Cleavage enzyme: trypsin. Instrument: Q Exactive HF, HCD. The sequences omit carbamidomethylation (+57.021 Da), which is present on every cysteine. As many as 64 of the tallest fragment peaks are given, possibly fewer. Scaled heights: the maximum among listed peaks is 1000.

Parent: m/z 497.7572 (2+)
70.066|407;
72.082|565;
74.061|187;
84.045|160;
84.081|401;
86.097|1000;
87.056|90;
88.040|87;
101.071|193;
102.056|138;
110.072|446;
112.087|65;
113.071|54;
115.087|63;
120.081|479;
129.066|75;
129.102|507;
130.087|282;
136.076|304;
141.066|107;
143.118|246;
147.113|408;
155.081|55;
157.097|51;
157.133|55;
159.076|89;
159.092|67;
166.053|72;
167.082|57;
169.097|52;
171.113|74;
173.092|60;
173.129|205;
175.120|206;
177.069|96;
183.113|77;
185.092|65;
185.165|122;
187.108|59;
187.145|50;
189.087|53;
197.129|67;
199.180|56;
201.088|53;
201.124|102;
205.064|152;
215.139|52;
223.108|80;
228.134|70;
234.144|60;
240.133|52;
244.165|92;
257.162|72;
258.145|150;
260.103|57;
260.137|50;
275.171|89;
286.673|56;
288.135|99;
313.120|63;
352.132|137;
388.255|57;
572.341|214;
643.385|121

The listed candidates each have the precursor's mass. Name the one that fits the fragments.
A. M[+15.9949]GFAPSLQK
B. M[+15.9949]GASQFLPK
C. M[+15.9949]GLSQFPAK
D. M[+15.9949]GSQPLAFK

Chosen: A (M[+15.9949]GFAPSLQK).

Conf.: high
Annotated peaks:
  70.066 immonium P
  84.045 immonium Q-NH3
  84.081 immonium K-NH3
  86.097 immonium L/I
  101.071 immonium Q
  120.081 immonium F
  129.102 y1-H2O
  130.087 y1-NH3
  141.066 b2-CH4SO
  147.113 y1
  177.069 a2
  205.064 b2
  257.162 y2-H2O
  258.145 y2-NH3
  275.171 y2
  286.673 y5 2+
  288.135 b3-CH4SO
  352.132 b3
  388.255 y3
  572.341 y5